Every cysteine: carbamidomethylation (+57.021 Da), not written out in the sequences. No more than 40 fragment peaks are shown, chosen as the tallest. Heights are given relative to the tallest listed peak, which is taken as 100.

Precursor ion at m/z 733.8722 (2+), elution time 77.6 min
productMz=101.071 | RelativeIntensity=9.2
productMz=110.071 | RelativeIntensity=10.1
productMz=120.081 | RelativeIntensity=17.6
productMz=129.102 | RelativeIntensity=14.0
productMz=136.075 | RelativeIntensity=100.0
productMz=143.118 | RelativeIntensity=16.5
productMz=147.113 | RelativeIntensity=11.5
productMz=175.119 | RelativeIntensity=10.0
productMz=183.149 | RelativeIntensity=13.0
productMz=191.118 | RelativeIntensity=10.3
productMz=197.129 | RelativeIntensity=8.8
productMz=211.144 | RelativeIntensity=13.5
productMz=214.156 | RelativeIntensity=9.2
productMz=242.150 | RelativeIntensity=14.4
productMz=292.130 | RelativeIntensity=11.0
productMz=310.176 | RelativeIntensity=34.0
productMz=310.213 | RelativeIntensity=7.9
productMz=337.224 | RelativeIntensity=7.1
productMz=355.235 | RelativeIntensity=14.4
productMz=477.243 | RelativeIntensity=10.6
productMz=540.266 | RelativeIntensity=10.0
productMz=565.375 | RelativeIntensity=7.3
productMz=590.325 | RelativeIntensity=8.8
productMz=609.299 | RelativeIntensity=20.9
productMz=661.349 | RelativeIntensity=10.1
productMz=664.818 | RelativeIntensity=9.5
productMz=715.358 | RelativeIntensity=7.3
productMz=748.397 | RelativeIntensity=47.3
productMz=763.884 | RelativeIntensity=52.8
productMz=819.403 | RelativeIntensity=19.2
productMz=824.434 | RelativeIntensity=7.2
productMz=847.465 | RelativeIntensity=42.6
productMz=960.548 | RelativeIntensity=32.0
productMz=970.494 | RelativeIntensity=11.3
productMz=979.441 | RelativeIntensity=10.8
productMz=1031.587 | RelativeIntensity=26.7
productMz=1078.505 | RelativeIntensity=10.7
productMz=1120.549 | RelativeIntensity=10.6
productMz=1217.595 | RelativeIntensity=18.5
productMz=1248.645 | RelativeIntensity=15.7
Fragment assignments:
m/z 175.119: y1
m/z 477.243: y5
m/z 590.325: y6
m/z 748.397: y8
m/z 847.465: y9
m/z 960.548: y10
m/z 1031.587: y11
m/z 1248.645: y13
m/z 191.118: a2
m/z 242.150: internal ALG
m/z 120.081: immonium F
Peptide: AFGCALVSALGSSAR, high
Formula: C62H103N19O20S | Calculated monoisotopic mass: 1465.7347 Da | Precursor error: -3.3 ppm | Share of listed intensity explained: 33% | Backbone bonds with an ion: 8 of 14 | Source protein: Apicoplast triosephosphate translocator APT1 (APT1, S8F1G8) | Residues: 193-207 | Precursor neutral mass: 1465.730 Da | Order taken from the database: A1-F2, G3-C4, S8-A9, G11-A14

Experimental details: Derived from Toxoplasma gondii ME49. Conditions of this sample: strain: ME49; extract: in-gel tryptic digest. Digestion protease: trypsin. The mass spectrometer was Orbitrap Eclipse.